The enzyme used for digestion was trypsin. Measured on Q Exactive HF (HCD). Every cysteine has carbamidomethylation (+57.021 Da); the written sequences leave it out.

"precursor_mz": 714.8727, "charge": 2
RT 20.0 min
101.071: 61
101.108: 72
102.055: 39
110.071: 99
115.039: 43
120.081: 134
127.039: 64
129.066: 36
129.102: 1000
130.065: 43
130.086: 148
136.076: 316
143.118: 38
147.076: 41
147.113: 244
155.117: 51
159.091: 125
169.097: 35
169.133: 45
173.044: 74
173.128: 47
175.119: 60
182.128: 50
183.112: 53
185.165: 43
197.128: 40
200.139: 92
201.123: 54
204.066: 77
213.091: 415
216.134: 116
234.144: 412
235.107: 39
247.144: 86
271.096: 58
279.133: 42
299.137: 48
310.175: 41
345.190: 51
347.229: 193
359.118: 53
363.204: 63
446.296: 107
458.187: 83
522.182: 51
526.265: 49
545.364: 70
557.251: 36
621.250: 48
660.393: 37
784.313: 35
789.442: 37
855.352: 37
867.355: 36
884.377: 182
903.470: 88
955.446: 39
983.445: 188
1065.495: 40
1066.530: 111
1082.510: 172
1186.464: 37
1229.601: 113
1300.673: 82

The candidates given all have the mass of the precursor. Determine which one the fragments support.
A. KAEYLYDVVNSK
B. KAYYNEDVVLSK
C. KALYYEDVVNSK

Option B: KAYYNEDVVLSK. Per candidate, the matched b and y ions number 4 for A, 16 for B and 4 for C.

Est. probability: 99%
Assignments: 129.102 y1-H2O, 234.144 y2, 136.076 Y immonium, 147.113 y1, 347.229 y3, 983.445 b8, 884.377 b7, 1082.510 b9, 130.086 y1-NH3, 216.134 y2-H2O, 1229.601 y10, 1066.530 y9, 446.296 y4, 200.139 b2, 903.470 y8, 458.187 NEDV internal, 101.108 a1, 545.364 y5, 363.204 b3, 201.123 LS internal, 183.112 b2-NH3, 359.118 NED internal, 345.190 b3-H2O, 522.182 YNED internal, 182.128 b2-H2O, 526.265 b4, 173.128 LS-CO internal, 1065.495 b9-NH3, 955.446 a8, 235.107 AY internal, 102.055 E immonium, 660.393 y6, 789.442 y7, 867.355 b7-NH3